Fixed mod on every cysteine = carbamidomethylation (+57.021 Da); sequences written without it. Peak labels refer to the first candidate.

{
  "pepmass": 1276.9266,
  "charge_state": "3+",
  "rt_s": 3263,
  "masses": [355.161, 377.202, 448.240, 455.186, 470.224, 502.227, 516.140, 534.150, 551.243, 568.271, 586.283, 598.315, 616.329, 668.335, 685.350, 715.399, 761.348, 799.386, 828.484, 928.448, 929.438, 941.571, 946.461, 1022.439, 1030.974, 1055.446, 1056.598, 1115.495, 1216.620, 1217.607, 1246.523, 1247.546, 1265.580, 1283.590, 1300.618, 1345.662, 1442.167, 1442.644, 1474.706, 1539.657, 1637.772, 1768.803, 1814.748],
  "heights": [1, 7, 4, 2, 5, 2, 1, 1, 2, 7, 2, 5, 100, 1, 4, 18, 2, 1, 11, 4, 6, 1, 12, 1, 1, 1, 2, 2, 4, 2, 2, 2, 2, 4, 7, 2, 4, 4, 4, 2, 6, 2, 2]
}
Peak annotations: 377.202 -> y3+, 448.240 -> y4+, 616.329 -> y6+, 715.399 -> y7+, 828.484 -> y8+, 941.571 -> y9+, 1056.598 -> y10+, 1216.620 -> y11+, 1345.662 -> y12+, 1474.706 -> y13+, 1637.772 -> y14+, 1768.803 -> y15+, 1442.167 -> y26++, 586.283 -> b6+, 685.350 -> b7+, 799.386 -> b8+, 946.461 -> b9+, 1300.618 -> b13+, 598.315 -> y6-H2O+, 455.186 -> b5-H2O+, 568.271 -> b6-H2O+, 928.448 -> b9-H2O+, 929.438 -> b9-NH3+, 1283.590 -> b13-NH3+, 355.161 -> internal PGAE, 470.224 -> internal PAATE, 534.150 -> internal EECD
First choice: NEAGTIVNFPGAEPYSGENLMYEECDILVPAATEK (confident)
PTMs: only the fixed ones
Theoretical neutral mass: 3827.7546 Da
Cleavages seen: 17 of 34
From protein: glutamate dehydrogenase [NAD(P)(+)] (NEZAVI_LOCUS13848, A0A9P0HQ11)
Measured neutral mass: 3827.758 Da
Stretches of unproven order: N1-I6, P10-E13, P14-L20, P30-A31, T33-K35

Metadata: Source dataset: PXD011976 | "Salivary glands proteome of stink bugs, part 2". Organism(s): Nezara viridula. Recorded for this sample: material: salivary glands; sex and stage: mature female; extract: soluble protein extract, trypsin digest. Protein cleavage by trypsin. Instrument for these spectra: Q Exactive Plus.